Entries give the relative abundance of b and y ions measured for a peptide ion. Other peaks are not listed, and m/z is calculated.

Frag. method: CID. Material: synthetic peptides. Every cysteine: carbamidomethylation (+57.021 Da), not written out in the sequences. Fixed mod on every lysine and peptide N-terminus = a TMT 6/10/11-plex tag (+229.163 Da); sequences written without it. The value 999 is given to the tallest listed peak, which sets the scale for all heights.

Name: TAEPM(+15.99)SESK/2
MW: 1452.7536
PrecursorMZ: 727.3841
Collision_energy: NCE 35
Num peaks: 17
331.218 140 b1
376.276 60 y1
402.255 130 b2
462.239 20 y6++
463.308 210 y2
531.298 999 b3
592.350 40 y3
628.350 20 b4
679.382 140 y4
775.386 50 b5
826.418 20 y5
862.418 20 b6
923.471 669 y6
991.460 100 b7
1052.513 50 y7
1078.492 20 b8
1123.550 80 y8

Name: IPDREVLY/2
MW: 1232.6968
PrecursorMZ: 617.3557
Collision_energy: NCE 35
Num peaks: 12
295.165 30 y2
343.254 350 b1
356.221 60 b4++
420.742 140 b5++
470.277 180 b6++
526.819 490 b7++
555.334 370 b3
679.377 410 y5
711.435 20 b4
891.457 999 y7
939.546 40 b6
1052.630 30 b7

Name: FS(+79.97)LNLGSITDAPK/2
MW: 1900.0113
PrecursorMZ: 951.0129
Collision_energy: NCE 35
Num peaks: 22
376.276 260 y1
377.239 90 b1
473.328 380 y2
544.366 999 y3
657.321 30 b3
659.393 60 y4
760.440 130 y5
762.897 30 y12++
771.364 110 b4
873.524 110 y6
884.448 320 b5
941.469 60 b6
960.556 40 y7
1017.578 250 y8
1130.662 110 y9
1141.586 10 b8
1242.633 50 b9
1244.705 170 y10
1357.789 659 y11
1428.697 120 b11
1524.787 10 y12
1525.750 20 b12

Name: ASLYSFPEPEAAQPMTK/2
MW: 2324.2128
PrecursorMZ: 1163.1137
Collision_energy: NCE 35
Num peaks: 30
376.276 50 y1
388.239 100 b2
477.323 80 y2
501.323 180 b3
608.364 20 y3
664.387 320 b4
665.847 70 y10++
705.417 789 y4
751.419 410 b5
833.475 70 y5
898.487 500 b6
904.512 120 y6
975.549 160 y7
995.540 20 b7
1104.592 20 y8
1124.583 400 b8
1201.645 549 y9
1221.635 10 b9
1330.687 40 y10
1350.678 90 b10
1421.715 60 b11
1427.740 999 y11
1492.752 110 b12
1574.809 160 y12
1620.811 250 b13
1661.841 140 y13
1824.904 80 y14
1848.904 30 b15
1937.988 10 y15
1949.952 20 b16

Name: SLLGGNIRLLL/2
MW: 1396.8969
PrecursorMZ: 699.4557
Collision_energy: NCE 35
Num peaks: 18
245.186 17 y2
317.202 276 b1
430.286 448 b2
514.371 69 y4
520.824 999 b8++
543.370 500 b3
577.366 586 b9++
600.392 172 b4
627.455 69 y5
633.908 689 b10++
657.413 86 b5
741.498 34 y6
771.456 431 b6
798.520 138 y7
855.541 792 y8
884.540 172 b7
968.625 482 y9
1081.709 293 y10

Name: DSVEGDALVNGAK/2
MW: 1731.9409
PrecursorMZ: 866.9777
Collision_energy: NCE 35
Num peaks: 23
345.197 170 b1
376.276 140 y1
432.229 130 b2
447.313 50 y2
504.334 160 y3
531.298 140 b3
601.833 70 y10++
618.377 360 y4
660.340 340 b4
717.446 330 y5
830.530 140 y6
832.389 999 b6
901.567 819 y7
903.426 220 b7
1016.594 380 y8
1073.615 370 y9
1115.578 280 b9
1202.658 190 y10
1229.621 120 b10
1286.643 50 b11
1301.726 60 y11
1357.680 110 b12
1388.758 180 y12

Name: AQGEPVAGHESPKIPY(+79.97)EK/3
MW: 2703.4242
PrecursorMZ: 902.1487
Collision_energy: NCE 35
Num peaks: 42
301.207 50 b1
376.276 200 y1
429.266 70 b2
486.287 30 b3
505.318 40 y2
538.788 40 b9++
603.309 120 b10++
615.330 330 b4
646.825 70 b11++
658.375 180 y6++
695.352 40 b12++
706.901 360 y7++
712.383 40 b5
748.348 80 y3
750.417 210 y8++
811.451 150 b6
814.939 50 y9++
845.401 999 y4
873.981 719 b13++
882.488 140 b7
883.468 330 y10++
911.979 40 y11++
930.523 989 b14++
939.510 70 b8
947.497 90 y12++
958.485 200 y5
979.049 30 b15++
997.032 90 y13++
1045.558 260 y14++
1076.569 150 b9
1100.564 30 b16++
1110.079 20 y15++
1138.590 50 y16++
1165.085 110 b17++
1202.619 50 y17++
1205.611 230 b10
1292.643 160 b11
1315.743 30 y6
1389.696 20 b12
1412.796 60 y7
1499.828 20 y8
1628.870 40 y9

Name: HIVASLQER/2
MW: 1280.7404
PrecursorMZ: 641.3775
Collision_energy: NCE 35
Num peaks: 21
304.162 20 y2
325.713 40 b4++
367.229 679 b1
369.229 40 b5++
425.771 10 b6++
432.220 40 y3
458.267 10 y8++
480.313 549 b2
489.800 40 b7++
545.304 80 y4
554.322 60 b8++
579.382 400 b3
632.336 440 y5
650.419 160 b4
703.373 430 y6
737.451 140 b5
802.442 999 y7
850.535 90 b6
915.526 929 y8
978.593 130 b7
1107.636 250 b8

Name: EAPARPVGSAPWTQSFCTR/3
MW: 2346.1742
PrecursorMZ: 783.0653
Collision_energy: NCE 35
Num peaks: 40
276.167 17 y2
359.213 339 b1
377.724 305 b5++
430.250 305 b2
436.197 34 y3
475.785 34 b7++
504.295 102 b8++
527.303 51 b3
547.811 203 b9++
583.266 559 y4
591.772 152 y9++
598.340 186 b4
627.290 34 y10++
631.856 220 b11++
670.298 254 y5
699.317 17 y12++
724.896 406 b12++
748.851 17 y13++
754.441 254 b5
775.420 85 b13++
798.356 169 y6
839.449 339 b14++
875.428 85 y15++
882.965 288 b15++
899.404 406 y7
910.947 34 y16++
950.562 85 b7
956.499 152 b16++
959.473 542 y17++
994.992 999 y18++
1036.515 152 b17++
1085.483 135 y8
1087.039 305 b18++
1165.653 237 b10
1182.536 626 y9
1253.573 102 y10
1340.605 34 y11
1397.627 85 y12
1448.785 17 b12
1593.748 220 y14